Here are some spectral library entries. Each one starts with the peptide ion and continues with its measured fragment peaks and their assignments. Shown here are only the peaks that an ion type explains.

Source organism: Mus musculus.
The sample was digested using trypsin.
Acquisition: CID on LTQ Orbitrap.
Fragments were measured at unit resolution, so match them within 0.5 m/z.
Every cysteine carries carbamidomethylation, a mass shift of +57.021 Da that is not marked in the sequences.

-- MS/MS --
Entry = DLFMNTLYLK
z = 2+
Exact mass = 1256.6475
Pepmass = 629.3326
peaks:
201.16; 20 (a_2)
229.16; 20 (b_2)
260.31; 15 (y_2)
376.36; 33 (b_3 or y_6 2+)
423.32; 32 (y_3)
507.36; 13 (b_4)
515.40; 96 (y_8 2+)
536.41; 18 (y_4)
620.60; 80 (precursor-H2O 2+)
637.44; 13 (y_5)
751.58; 50 (y_6)
752.70; 14 (y_6 iso1)
817.40; 14 (b_7-H2O)
835.53; 14 (b_7)
882.59; 93 (y_7)
883.67; 26 (y_7 iso1)
981.63; 10 (b_8-NH3)
998.60; 15 (b_8)
1029.65; 100 (y_8)
1030.67; 42 (y_8 iso1)
1111.59; 13 (b_9)
Confidence: secure

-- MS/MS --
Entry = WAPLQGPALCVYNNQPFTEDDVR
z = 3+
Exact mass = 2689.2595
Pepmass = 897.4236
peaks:
489.83; 16 (y_8 2+)
504.17; 7 (y_4)
596.36; 27 (b_5)
633.37; 10 (y_5)
653.41; 7 (b_6)
668.07; 9 (y_11 2+)
734.36; 12 (y_6)
749.64; 15 (y_12 2+)
792.89; 12 (b_14 2+)
857.17; 87 (b_15 2+)
879.19; 73 (y_14 2+)
934.67; 27 (b_9)
978.53; 100 (y_8)
979.57; 47 (y_8 iso1)
1019.50; 10 (y_17 2+)
1048.19; 40 (y_18 2+)
1094.69; 11 (b_10)
1111.96; 8 (y_19 2+)
1193.68; 13 (b_11)
1194.66; 6 (b_11 iso1)
1209.33; 7 (b_21 2+)
1217.28; 8 (y_21 2+)
1356.80; 8 (b_12)
1695.92; 8 (b_15-NH3)
1712.96; 7 (b_15)
Confidence: secure

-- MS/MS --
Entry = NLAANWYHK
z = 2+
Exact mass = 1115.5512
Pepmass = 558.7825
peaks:
211.25; 6 (b_2-NH3)
228.15; 18 (b_2)
282.32; 4 (b_3-NH3)
284.35; 4 (y_2)
299.27; 15 (b_3)
370.33; 4 (b_4)
445.41; 32 (y_7 2+)
447.36; 6 (y_3)
502.01; 16 (y_8 2+)
550.15; 41 (precursor-H2O 2+)
633.50; 9 (y_4)
653.39; 3 (b_6-NH3)
670.50; 3 (b_6)
730.51; 3 (y_5-NH3)
747.46; 22 (y_5)
748.50; 6 (y_5 iso1)
801.56; 5 (y_6-NH3)
818.50; 60 (y_6)
819.52; 21 (y_6 iso1)
889.55; 100 (y_7)
890.59; 41 (y_7 iso1)
970.58; 14 (b_8)
971.61; 7 (b_8 iso1)
Confidence: secure

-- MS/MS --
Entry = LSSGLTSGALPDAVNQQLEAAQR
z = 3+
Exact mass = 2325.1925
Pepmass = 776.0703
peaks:
303.26; 4 (y_2)
374.40; 5 (y_3)
445.37; 18 (y_4)
446.37; 4 (y_4 iso1)
529.43; 8 (y_9 2+)
574.34; 22 (y_5)
575.46; 7 (y_5 iso1)
687.51; 14 (y_6)
720.74; 100 (y_13 2+)
756.62; 21 (b_16 2+)
815.60; 8 (y_7)
816.67; 5 (y_7 iso1)
820.70; 10 (b_17 2+)
841.33; 10 (y_16 2+)
869.59; 17 (b_10-H2O)
870.59; 10 (b_10-H2O iso1)
877.31; 28 (b_18 2+)
884.53; 4 (y_17 2+)
887.62; 42 (b_10)
888.58; 21 (b_10 iso1)
977.37; 13 (b_20 2+)
1012.84; 11 (b_21 2+)
1057.63; 10 (y_9)
1058.67; 8 (y_9 iso1)
1170.68; 5 (b_13)
Confidence: secure